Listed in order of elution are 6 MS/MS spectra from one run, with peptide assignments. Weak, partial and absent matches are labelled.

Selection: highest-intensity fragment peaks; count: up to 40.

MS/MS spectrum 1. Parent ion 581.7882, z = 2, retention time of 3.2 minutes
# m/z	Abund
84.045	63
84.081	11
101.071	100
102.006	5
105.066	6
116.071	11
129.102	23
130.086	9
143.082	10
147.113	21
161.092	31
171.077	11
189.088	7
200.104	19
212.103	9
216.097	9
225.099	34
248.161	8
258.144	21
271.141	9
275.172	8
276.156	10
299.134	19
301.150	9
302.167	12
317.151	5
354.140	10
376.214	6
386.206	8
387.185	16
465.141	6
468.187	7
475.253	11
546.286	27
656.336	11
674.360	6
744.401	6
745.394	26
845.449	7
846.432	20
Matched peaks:
  147.113 y(1)
  276.156 y(2)
  475.253 y(4)
  546.286 y(5)
  674.360 y(6)
  745.394 y(7)
  846.432 y(8)
  189.088 b(2)
  317.151 b(3)
  129.102 y(1)-H2O
  130.086 y(1)-NH3
  258.144 y(2)-H2O
  386.206 y(3)-H2O
  387.185 y(3)-NH3
  171.077 b(2)-H2O
  299.134 b(3)-H2O
  161.092 a(2)
  271.141 int. AQA
  301.150 int. QTA
  84.045 Imm-Q-NH3
  84.081 Imm-K-NH3
  101.071 Imm-Q
Putative IDs:
* TSQTAQAAQQ[Deamidated]K (favoured)
* TSQTAQAAQ[Deamidated]QK (outside chance)
These differ only in where the modification sits.
Neutral mass: 1161.562 Da

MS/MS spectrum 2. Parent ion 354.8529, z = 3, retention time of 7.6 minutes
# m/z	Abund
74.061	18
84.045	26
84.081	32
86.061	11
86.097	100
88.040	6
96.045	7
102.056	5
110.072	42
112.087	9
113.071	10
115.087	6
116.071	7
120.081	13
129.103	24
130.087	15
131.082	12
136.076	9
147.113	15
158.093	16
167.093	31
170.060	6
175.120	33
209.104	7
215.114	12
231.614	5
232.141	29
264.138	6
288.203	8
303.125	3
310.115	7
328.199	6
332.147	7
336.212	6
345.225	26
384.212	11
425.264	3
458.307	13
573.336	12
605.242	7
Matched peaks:
  175.120 y(1)
  232.141 y(2)
  345.225 y(3)
  458.307 y(4)
  573.336 y(5)
  384.212 y(6)++
  605.242 b(5)
  303.125 b(5)++
  158.093 y(1)-NH3
  215.114 y(2)-NH3
  328.199 y(3)-NH3
  131.082 a(2)
  310.115 int. H[Carbamidomethyl]D
  332.147 int. HH[Carbamidomethyl]
  74.061 Imm-T
  86.097 Imm-L/I
  88.040 Imm-D
  110.072 Imm-H
  112.087 Imm-R-NH3
Putative IDs:
* GTHH[Carbamidomethyl]DIIGR (uncertain)
* [Carbamidomethyl]-GTHHDIIGR (outside chance)
These differ only in where the modification sits.
Neutral mass: 1061.537 Da

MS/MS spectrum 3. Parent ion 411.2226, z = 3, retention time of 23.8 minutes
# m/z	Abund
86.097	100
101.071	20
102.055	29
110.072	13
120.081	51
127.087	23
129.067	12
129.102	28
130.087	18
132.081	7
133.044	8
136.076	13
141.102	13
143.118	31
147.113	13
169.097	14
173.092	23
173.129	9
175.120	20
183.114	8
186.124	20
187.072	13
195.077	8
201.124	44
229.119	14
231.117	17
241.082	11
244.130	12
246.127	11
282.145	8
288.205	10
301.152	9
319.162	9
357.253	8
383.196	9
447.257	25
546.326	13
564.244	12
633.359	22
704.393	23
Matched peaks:
  147.113 y(1)
  319.162 y(2)
  447.257 y(3)
  546.326 y(4)
  633.359 y(5)
  704.393 y(6)
  229.119 b(2)
  129.102 y(1)-H2O
  130.087 y(1)-NH3
  301.152 y(2)-H2O
  201.124 a(2)
  86.097 Imm-L/I
  102.055 Imm-E
Putative IDs:
* VEEGLASVKD[Carbamidomethyl]K (favoured)
Neutral mass: 1230.646 Da

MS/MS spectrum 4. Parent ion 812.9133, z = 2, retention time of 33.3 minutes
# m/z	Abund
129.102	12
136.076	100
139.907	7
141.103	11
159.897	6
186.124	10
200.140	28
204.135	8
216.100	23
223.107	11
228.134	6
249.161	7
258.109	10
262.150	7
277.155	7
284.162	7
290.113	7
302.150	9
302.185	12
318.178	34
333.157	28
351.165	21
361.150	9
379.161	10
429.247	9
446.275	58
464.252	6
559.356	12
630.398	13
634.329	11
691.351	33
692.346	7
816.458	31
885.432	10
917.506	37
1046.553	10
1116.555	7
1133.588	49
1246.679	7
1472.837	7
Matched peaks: no assignments
Putative IDs: unidentified
Neutral mass: 1623.812 Da

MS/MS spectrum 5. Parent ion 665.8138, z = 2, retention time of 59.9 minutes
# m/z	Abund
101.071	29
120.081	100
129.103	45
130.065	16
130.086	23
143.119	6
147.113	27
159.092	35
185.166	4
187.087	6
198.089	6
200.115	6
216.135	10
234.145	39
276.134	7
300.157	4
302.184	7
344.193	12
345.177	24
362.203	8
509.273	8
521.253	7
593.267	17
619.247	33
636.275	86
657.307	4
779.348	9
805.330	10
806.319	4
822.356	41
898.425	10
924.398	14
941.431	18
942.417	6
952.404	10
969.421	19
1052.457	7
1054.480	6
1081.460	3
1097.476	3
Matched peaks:
  147.113 y(1)
  234.145 y(2)
  362.203 y(3)
  509.273 y(4)
  200.115 b(1)
  521.253 b(4)
  636.275 b(5)
  822.356 b(6)
  969.421 b(7)
  1097.476 b(8)
  129.103 y(1)-H2O
  130.086 y(1)-NH3
  216.135 y(2)-H2O
  344.193 y(3)-H2O
  345.177 y(3)-NH3
  619.247 b(5)-NH3
  805.330 b(6)-NH3
  952.404 b(7)-NH3
  941.431 a(7)
  657.307 p-NH3++
  276.134 int. FQ
  101.071 Imm-Q
  120.081 Imm-F
  159.092 Imm-W
Putative IDs:
* [Carbamyl]-RSFSDWFQSK (probable)
PTMs: carbamylation on the N-terminus; Explained intensity: 83%; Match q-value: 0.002; Neutral mass: 1329.613 Da

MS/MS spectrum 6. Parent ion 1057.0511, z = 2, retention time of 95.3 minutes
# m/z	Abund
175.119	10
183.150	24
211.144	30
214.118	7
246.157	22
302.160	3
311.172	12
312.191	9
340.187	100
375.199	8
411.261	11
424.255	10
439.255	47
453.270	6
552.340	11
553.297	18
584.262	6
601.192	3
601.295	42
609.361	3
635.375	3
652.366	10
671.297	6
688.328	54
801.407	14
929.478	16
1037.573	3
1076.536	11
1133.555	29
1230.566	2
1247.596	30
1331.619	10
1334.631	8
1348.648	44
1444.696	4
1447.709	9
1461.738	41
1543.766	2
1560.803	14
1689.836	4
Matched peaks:
  175.119 y(1)
  246.157 y(2)
  375.199 y(3)
  601.295 y(5)
  688.328 y(6)
  801.407 y(7)
  929.478 y(8)
  1076.536 y(9)
  1133.555 y(10)
  1247.596 y(11)
  1348.648 y(12)
  1461.738 y(13)
  1560.803 y(14)
  1689.836 y(15)
  214.118 b(2)
  311.172 b(3)
  424.255 b(4)
  553.297 b(5)
  652.366 b(6)
  1037.573 b(10)
  584.262 y(5)-NH3
  671.297 y(6)-NH3
  1230.566 y(11)-NH3
  1331.619 y(12)-NH3
  1444.696 y(13)-NH3
  1543.766 y(14)-NH3
  183.150 int. LP-CO
  211.144 int. LP
  340.187 int. PLE
  439.255 int. PLEV
  453.270 int. LPLE
  552.340 int. PLEVI
Putative IDs:
* [Carbamyl]-GLPLEVITNGFQISPEEAR (probable)
PTMs: carbamylation on the N-terminus; Explained intensity: 93%; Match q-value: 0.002; Neutral mass: 2112.088 Da

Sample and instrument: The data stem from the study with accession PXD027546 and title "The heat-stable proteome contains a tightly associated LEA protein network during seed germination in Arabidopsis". Sampled organism(s): Arabidopsis thaliana. Recorded for this sample: strain: Col-0; genotype: wild type; extract: heat-stable protein fraction. Peptides were generated by digestion with trypsin. Fragment spectra were generated by HCD and measured on Q Exactive HF.